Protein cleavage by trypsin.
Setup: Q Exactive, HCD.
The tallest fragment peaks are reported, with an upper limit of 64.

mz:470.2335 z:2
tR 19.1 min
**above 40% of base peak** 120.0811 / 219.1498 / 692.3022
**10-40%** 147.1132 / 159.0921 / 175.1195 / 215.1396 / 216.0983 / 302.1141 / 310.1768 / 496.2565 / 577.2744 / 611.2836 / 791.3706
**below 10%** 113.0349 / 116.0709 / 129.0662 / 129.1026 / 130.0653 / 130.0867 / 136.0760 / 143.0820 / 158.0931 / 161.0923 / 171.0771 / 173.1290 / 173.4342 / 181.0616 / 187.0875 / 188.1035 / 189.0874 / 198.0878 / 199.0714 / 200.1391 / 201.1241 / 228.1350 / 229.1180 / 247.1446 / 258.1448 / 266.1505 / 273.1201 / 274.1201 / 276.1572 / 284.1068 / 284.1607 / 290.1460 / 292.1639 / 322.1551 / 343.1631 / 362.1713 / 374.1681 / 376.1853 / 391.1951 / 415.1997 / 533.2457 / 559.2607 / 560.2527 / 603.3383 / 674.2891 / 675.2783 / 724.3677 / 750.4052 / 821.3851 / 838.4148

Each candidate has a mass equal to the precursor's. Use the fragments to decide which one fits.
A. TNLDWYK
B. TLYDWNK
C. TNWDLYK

The answer is A. Matched b and y ions: 7 for A, 3 for B and 5 for C.

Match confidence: 99%
Peaks accounted for:
  129.10 y1-H2O
  130.09 y1-NH3
  136.08 imm Y
  147.11 y1
  159.09 imm W
  188.10 a2
  198.09 b2-H2O
  199.07 b2-NH3
  216.10 b2
  292.16 y2-H2O
  310.18 y2
  343.16 int. NLD
  415.20 int. LDW
  496.26 y3
  611.28 y4
  724.37 y5
  821.39 y6-NH3
  838.41 y6